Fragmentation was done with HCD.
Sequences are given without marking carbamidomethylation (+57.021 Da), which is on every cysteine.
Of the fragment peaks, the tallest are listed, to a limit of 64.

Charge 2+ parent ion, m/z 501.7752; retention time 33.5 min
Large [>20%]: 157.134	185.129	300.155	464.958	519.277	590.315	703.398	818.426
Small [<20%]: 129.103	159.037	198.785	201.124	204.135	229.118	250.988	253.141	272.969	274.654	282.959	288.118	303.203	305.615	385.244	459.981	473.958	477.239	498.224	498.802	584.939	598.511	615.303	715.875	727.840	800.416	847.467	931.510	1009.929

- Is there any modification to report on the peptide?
  No.

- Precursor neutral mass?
  1001.536 Da, the result of (m/z minus 1.00728) times 2.

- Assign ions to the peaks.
  204.135 y2 +GK, 303.203 y3 +V, 519.277 y5 +SE, 590.315 y6 +A, 703.398 y7 +L, 818.426 y8 +D, 931.510 y9 +L, 185.129 b2 +AL, 300.155 b3 +D, 129.103 y1-18, 800.416 y8-18, 157.134 a2, 201.124 int. LD-28, 229.118 int. LD, 288.118 int. ASE

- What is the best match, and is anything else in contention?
  ALDLASEVGK
Match probability: 99%
Alternative assignments: none close

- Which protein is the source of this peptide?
  WD repeat-containing protein 54 (WDR54, Q9H977), residues 257 to 266.

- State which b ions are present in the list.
  b2 and b3.

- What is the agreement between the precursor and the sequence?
  Theory gives m/z 501.7769; the error is then -3.5 ppm.

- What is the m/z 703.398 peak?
  m/z 703.398, ion y7, the last 7 residues (LASEVGK), charge 1+.